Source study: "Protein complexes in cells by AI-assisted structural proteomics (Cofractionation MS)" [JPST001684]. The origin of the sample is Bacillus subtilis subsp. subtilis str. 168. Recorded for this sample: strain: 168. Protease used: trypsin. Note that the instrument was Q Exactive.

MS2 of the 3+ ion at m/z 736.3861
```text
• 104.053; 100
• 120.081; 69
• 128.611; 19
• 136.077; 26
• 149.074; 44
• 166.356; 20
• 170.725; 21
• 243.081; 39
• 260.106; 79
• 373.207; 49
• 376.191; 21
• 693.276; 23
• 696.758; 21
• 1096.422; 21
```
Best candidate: MQLFDLPLDQLQTYKPEK - 0.60
Measured neutral mass: 2206.136 Da
Ions assigned: y3 (373.207), b2 (260.106), b2-NH3 (243.081), M immonium (104.053), F immonium (120.081), Y immonium (136.077)